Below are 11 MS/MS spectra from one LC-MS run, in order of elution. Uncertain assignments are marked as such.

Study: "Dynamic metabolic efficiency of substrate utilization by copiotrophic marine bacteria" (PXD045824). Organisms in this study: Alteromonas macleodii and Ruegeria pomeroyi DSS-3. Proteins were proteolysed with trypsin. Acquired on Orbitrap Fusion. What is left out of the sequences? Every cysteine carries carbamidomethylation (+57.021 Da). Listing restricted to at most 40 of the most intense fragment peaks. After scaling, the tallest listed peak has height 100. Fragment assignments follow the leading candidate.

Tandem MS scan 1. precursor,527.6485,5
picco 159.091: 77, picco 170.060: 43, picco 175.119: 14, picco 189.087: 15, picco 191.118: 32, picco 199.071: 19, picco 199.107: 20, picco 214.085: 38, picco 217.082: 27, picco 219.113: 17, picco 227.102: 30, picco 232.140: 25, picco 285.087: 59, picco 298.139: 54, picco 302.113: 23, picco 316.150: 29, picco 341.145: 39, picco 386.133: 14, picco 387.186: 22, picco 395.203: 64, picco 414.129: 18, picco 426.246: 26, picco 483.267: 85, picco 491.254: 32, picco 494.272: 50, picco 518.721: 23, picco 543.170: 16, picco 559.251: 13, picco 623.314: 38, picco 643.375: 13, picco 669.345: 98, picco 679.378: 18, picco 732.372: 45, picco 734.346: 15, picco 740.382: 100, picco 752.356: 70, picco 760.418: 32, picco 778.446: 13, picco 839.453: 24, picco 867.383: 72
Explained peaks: 191.118: a_2; 219.113: b_2; 559.251: b_5; 679.378: y_6; 732.372: y_14^2; 778.446: y_7
Ranking:
1) FAPENASAMDHPGEGHAHVYVNGVK | 0.60
Measured neutral mass: 2633.206 Da
Further peaks fit a co-eluting peptide: DTVAWGPGPR/2 at m/z 528.27, with 175.119: y_1; 217.082: b_2; 316.150: b_3; 387.186: b_4; 426.246: y_4; 483.267: y_5; 669.345: y_6; 740.382: y_7; 839.453: y_8

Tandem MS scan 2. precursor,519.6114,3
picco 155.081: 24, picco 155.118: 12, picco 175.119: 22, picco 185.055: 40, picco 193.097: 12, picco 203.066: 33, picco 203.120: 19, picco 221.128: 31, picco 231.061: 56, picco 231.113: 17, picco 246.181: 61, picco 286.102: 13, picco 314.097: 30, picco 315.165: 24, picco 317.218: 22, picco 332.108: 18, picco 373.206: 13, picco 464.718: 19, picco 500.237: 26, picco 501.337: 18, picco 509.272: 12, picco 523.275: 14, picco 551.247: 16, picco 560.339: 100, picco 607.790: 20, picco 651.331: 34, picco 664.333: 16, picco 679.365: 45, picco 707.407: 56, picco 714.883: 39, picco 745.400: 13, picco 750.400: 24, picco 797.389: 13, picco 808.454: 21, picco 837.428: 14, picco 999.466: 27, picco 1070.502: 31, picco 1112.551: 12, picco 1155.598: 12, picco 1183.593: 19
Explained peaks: 246.181: y_2; 501.337: y_5; 679.365: y_13^2; 714.883: y_14^2; 750.400: y_15^2
Ranking:
1) GAAGARPENTMAAIVK | 0.90
Modifications: none; Theoretical neutral mass: 1555.8141 Da; Error: -1.1 ppm; Measured neutral mass: 1555.812 Da

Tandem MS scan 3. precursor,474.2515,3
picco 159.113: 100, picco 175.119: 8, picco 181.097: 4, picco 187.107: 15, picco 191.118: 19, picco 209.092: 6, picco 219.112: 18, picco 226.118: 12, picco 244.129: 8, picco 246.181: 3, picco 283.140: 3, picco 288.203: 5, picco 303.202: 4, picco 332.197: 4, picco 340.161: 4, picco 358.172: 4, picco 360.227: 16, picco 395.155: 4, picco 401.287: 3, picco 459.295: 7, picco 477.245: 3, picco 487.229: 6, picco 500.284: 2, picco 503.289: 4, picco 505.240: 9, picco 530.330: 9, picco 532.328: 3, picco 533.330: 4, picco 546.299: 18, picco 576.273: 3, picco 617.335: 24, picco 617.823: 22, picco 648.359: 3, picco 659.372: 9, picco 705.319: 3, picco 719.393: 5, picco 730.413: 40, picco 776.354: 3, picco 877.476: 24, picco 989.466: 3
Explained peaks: 159.113: a_2; 187.107: b_2; 191.118: FA-CO internal; 219.112: FA internal; 226.118: b_3-H2O; 244.129: b_3; 246.181: y_2; 283.140: b_4-H2O; 303.202: y_3; 358.172: GGDK internal; 360.227: y_4; 459.295: y_5; 503.289: y_10^2; 530.330: y_6; 617.823: y_13^2; 659.372: y_7; 730.413: y_8; 877.476: y_9
Ranking:
1) SVGGDKFAEAVGGVK | 0.99
Modifications: none; Theoretical neutral mass: 1419.7358 Da; Error: -2.2 ppm; Measured neutral mass: 1419.733 Da

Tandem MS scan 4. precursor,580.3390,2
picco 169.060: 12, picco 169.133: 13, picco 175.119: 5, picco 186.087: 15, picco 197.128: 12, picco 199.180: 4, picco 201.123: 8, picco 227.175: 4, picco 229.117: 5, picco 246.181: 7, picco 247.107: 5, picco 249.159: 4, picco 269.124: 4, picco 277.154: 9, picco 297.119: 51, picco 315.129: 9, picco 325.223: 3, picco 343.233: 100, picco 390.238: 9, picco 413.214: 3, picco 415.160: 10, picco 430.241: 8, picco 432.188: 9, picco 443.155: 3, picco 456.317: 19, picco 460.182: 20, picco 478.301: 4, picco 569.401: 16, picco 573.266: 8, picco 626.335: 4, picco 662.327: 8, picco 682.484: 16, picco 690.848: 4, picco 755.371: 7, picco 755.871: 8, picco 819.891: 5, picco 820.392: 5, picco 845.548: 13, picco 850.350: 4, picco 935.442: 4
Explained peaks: 169.060: b_2-H2O; 169.133: PV-CO internal; 186.087: GQ internal; 197.128: PV internal; 199.180: LL-CO internal; 227.175: LL internal; 246.181: y_2; 249.159: YL-CO internal; 277.154: YL internal; 297.119: b_3-H2O; 315.129: b_3; 325.223: y_3-H2O; 343.233: y_3; 390.238: YLL internal; 456.317: y_4; 460.182: b_4-H2O; 569.401: y_5; 573.266: b_5-H2O; 682.484: y_6; 845.548: y_7
Ranking:
1) EGQYLLIPVK | 0.99
Modifications: none; Theoretical neutral mass: 1158.6649 Da; Error: -1.2 ppm; Measured neutral mass: 1158.663 Da

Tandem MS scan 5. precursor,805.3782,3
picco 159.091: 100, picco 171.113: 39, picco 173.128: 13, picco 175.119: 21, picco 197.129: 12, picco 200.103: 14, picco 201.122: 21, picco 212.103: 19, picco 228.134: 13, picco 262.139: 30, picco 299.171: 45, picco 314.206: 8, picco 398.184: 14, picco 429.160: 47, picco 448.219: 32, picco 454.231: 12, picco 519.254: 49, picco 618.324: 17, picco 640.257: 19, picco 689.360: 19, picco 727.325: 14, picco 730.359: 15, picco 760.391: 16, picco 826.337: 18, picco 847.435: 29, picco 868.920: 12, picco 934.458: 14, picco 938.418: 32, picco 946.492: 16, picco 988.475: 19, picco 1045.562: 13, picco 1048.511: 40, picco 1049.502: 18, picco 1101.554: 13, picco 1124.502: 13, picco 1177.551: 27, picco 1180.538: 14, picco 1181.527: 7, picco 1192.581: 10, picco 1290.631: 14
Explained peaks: 159.091: imm. W; 171.113: b_2; 200.103: AQ internal; 212.103: PN internal; 262.139: y_2; 299.171: b_3; 398.184: PNW internal; 429.160: PTDD internal; 448.219: y_3; 519.254: y_4; 618.324: y_5; 640.257: PTDDPN internal; 689.360: y_6; 727.325: b_7; 760.391: y_7; 847.435: y_8; 934.458: y_9; 938.418: b_9; 1048.511: y_10; 1124.502: b_10; 1177.551: y_11; 1290.631: y_12
Ranking:
1) VAQPTDDPNWLENSSAAVAWDK | 0.99
Modifications: none; Theoretical neutral mass: 2413.1186 Da; Error: -2.4 ppm; Measured neutral mass: 2413.113 Da

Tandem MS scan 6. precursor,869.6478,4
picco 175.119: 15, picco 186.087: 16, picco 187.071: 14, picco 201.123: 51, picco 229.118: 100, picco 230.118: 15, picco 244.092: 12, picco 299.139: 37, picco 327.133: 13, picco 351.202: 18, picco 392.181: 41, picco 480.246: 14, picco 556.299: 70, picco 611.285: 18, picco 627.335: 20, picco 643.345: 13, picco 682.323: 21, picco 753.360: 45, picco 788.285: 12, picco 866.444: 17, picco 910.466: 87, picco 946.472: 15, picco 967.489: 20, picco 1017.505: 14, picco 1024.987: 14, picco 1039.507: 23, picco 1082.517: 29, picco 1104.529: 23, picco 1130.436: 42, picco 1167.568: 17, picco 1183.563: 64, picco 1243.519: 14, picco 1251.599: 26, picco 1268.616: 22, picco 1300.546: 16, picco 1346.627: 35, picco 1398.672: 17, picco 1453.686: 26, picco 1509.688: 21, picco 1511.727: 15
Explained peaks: 175.119: y_1; 186.087: GAG internal; 187.071: b_2; 244.092: b_3; 392.181: YDL internal; 556.299: y_4; 627.335: y_5; 910.466: y_7; 1039.507: y_8; 1130.436: b_11; 1167.568: y_9; 1243.519: b_12; 1251.599: y_10-NH3; 1268.616: y_10; 1300.546: b_13; 1453.686: y_12
Ranking:
1) GEGVADHADYDLGQGAGFYVNATQEPWAPHFR | 0.90
Modifications: none; Theoretical neutral mass: 3474.5654 Da; Error: -0.9 ppm; Measured neutral mass: 3474.562 Da

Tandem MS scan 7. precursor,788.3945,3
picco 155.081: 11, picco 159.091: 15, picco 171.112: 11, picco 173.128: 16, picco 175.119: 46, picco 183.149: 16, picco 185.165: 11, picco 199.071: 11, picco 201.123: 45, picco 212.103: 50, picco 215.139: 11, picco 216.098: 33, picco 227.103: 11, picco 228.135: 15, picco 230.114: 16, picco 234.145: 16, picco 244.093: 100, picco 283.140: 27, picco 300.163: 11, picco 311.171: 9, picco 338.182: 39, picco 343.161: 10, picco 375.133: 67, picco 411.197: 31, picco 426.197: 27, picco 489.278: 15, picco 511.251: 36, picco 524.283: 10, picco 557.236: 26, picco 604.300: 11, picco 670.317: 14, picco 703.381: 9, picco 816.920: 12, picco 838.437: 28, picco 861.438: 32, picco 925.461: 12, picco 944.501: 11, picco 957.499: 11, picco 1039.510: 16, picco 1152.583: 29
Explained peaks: 173.128: IS-CO internal; 201.123: IS internal; 212.103: PN internal; 216.098: a_2; 228.135: LN internal; 234.145: y_2; 244.093: b_2; 283.140: PNA internal; 375.133: b_3; 411.197: PNAQ internal; 511.251: y_4; 524.283: PNAQL internal; 557.236: b_5-H2O; 670.317: b_6-H2O; 838.437: y_7; 925.461: y_8; 1039.510: y_9; 1152.583: y_10
Ranking:
1) NEMISIPNAQLLNSDVINYSK | 0.90
Modifications: none; Theoretical neutral mass: 2362.1839 Da; Error: -9.4 ppm; Measured neutral mass: 2362.162 Da

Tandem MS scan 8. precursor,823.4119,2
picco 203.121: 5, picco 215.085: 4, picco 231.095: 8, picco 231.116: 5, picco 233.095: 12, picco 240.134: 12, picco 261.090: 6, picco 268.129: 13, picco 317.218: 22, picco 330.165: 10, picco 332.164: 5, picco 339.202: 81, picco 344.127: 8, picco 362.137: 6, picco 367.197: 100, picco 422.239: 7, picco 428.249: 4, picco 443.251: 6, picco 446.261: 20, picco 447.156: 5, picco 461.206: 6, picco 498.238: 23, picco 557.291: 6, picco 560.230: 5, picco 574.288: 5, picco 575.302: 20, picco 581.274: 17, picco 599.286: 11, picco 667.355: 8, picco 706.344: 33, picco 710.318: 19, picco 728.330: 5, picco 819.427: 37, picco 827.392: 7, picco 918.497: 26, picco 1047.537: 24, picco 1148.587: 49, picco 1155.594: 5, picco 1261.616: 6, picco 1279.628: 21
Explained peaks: 203.121: VM-CO internal; 215.085: MT-H2O internal; 231.095: TE internal; 231.116: VM internal; 233.095: MT internal; 240.134: a_3; 261.090: ME internal; 268.129: b_3; 317.218: y_3; 330.165: TEV internal; 332.164: VMT internal; 339.202: a_4; 344.127: MTE-H2O internal; 362.137: MTE internal; 367.197: b_4; 428.249: y_4-H2O; 443.251: TEVL internal; 446.261: y_4; 447.156: MEEG internal; 461.206: VMTE internal; 498.238: b_5; 557.291: y_5-H2O; 575.302: y_5; 581.274: b_6-H2O; 599.286: b_6; 706.344: y_6; 710.318: b_7-H2O; 728.330: b_7; 819.427: y_7; 827.392: b_8; 918.497: y_8; 1047.537: y_9; 1148.587: y_10; 1261.616: y_11-H2O; 1279.628: y_11
Ranking:
1) (-17.03)-QGVVMTEVLMEEGIK | 0.99
Modifications: cyclisation to pyroglutamate on the N-terminus; Theoretical neutral mass: 1644.8103 Da; Error: -0.6 ppm; Measured neutral mass: 1644.809 Da

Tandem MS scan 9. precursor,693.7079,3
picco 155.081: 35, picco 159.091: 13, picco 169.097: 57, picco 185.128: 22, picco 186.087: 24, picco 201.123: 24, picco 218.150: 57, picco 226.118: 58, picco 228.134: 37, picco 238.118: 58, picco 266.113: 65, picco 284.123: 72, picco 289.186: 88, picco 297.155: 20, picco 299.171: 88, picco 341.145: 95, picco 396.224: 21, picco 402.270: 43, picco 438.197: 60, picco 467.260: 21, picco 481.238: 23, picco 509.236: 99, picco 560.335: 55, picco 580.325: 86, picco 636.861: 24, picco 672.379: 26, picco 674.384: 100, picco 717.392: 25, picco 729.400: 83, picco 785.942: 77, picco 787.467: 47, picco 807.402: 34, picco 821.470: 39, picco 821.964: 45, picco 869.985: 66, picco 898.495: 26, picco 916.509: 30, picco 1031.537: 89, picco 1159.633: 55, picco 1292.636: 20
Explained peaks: 155.081: GP internal; 169.097: PA internal; 185.128: AL internal; 186.087: NA internal; 201.123: y_2-NH3; 218.150: y_2; 226.118: AGP internal; 228.134: LN internal; 266.113: b_3-H2O; 284.123: b_3; 289.186: y_3; 297.155: AGPA internal; 299.171: ALN internal; 341.145: b_4; 396.224: PALN internal; 402.270: y_4; 438.197: b_5; 467.260: PALNA internal; 481.238: a_6; 509.236: b_6; 560.335: y_6; 580.325: y_11^2; 636.861: y_12^2; 672.379: y_13^2; 674.384: y_7; 729.400: y_14^2; 785.942: y_15^2; 787.467: y_8; 807.402: b_9; 821.470: y_16^2; 821.964: y_16^2 isotope; 869.985: y_17^2; 898.495: y_18^2; 916.509: y_9; 1031.537: y_10; 1159.633: y_11; 1292.636: b_13
Ranking:
1) (-17.03)-QTAGPALNALKDEINSALAAK | 0.99
Modifications: cyclisation to pyroglutamate on the N-terminus; Theoretical neutral mass: 2078.1008 Da; Error: +0.5 ppm; Measured neutral mass: 2078.102 Da

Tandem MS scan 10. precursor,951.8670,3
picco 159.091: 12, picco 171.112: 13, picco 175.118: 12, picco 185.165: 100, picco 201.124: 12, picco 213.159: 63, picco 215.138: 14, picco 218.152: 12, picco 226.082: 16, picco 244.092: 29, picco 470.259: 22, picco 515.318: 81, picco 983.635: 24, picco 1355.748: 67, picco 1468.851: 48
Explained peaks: 171.112: LG internal; 185.165: a_2; 201.124: y_2-NH3; 213.159: b_2; 218.152: y_2; 226.082: EN-H2O internal; 244.092: EN internal; 515.318: y_5; 983.635: y_10; 1355.748: y_14; 1468.851: y_15
Ranking:
1) LVENFTVLENIILGAEDGGLLKPSLAK | 0.60
Measured neutral mass: 2852.579 Da

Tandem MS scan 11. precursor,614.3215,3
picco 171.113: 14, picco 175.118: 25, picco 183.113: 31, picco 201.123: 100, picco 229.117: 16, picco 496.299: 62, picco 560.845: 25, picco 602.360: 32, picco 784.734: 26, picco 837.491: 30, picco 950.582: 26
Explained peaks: 171.113: GL internal; 175.118: y_1; 201.123: a_2; 229.117: b_2; 496.299: y_4; 560.845: y_10^2; 837.491: y_7; 950.582: y_8
Ranking:
1) EVDDFDGLLDLIAHLR | 0.90
Modifications: none; Theoretical neutral mass: 1839.9367 Da; Error: +3.3 ppm; Measured neutral mass: 1839.943 Da